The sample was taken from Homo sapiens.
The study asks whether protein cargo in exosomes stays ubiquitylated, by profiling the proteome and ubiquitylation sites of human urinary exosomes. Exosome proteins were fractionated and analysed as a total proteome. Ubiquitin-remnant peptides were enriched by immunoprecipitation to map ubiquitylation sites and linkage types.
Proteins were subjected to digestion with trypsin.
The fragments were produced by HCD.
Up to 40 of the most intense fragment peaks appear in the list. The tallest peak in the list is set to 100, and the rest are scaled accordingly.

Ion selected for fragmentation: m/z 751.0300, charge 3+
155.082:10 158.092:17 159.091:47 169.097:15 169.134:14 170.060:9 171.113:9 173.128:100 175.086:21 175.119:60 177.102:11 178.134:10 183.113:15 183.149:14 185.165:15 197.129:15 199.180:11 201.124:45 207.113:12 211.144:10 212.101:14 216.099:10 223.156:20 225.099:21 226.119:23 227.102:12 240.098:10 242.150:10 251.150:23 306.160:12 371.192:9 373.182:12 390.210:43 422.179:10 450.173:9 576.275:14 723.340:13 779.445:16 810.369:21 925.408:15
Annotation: y1 (175.12), y3 (390.21), y5 (576.28), y6 (723.34), y7 (810.37), y8 (925.41), b2 (201.12), y1-NH3 (158.09), y3-NH3 (373.18), b2-H2O (183.11), a2 (173.13), internal NT (216.10), internal HL-CO (223.16), internal SH (225.10), internal HL (251.15), immonium W (159.09)
Peptide call: SLFWENSHLLVN[+0.9840]SFADNTR
Chance of being right: 85%
Modifications: deamidation on N12
Precursor mass error: -1.1 ppm
Intensity explained: 61%
From protein: ADP-ribosyl cyclase/cyclic ADP-ribose hydrolase 2 (BST1, Q10588)
Location: 106-124
Taxon: Homo sapiens
Observed mass: 2250.068 Da